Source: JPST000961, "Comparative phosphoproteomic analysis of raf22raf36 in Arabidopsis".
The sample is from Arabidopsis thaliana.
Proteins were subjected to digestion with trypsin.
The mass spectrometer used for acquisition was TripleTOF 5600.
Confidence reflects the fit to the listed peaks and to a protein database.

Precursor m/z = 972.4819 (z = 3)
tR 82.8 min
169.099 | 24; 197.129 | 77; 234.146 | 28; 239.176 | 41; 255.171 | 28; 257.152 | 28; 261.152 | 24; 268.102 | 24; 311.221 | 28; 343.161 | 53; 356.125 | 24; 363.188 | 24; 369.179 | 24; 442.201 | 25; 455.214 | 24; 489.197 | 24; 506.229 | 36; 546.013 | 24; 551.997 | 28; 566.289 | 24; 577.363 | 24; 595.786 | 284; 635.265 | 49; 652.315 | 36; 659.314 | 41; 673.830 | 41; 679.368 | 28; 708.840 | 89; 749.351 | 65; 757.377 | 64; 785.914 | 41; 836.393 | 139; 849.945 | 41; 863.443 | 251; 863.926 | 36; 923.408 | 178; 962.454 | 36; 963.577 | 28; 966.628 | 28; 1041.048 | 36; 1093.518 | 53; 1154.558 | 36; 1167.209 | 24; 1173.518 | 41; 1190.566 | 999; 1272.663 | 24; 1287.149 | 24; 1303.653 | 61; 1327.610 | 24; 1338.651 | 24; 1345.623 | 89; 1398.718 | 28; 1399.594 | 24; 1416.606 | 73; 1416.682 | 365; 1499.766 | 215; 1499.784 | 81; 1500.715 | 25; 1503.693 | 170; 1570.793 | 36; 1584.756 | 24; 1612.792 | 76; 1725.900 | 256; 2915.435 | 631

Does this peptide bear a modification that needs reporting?
None to report.

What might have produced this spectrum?
DNLYEQKPEEVAPVIPAVSSTNNGESK (99%)

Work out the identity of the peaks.
int(AP) (169.099) | int(PV) (197.129) | y2+ (234.146) | b3+ (343.161) | y3+ (363.188) | int(PEEV) (455.214) | b4-NH3+ (489.197) | b4+ (506.229) | y12++ (595.786) | b5+ (635.265) | b12++ (708.840) | y7+ (749.351) | b13++ (757.377) | y16++ (785.914) | b15++ (863.443) | y9+ (923.408) | y11+ (1093.518) | y12-NH3+ (1173.518) | y12+ (1190.566) | y24++ (1287.149) | y13+ (1303.653) | b11-H2O+ (1327.610) | b11+ (1345.623) | b12+ (1416.682) | y15+ (1499.766) | y16+ (1570.793) | b14+ (1612.792) | b15+ (1725.900) | p+ (2915.435)

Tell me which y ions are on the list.
y2, y3, y7, y9, y11, y12, y13, y15, y16 and y24.

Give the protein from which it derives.
Probable ADP-ribosylation factor GTPase-activating protein AGD8 (AGD8, Q8H100), residues 213 to 239.

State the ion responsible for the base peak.
The annotation at m/z 1190.566 is y12+, which stands for the last 12 residues (PAVSSTNNGESK), charge 1+.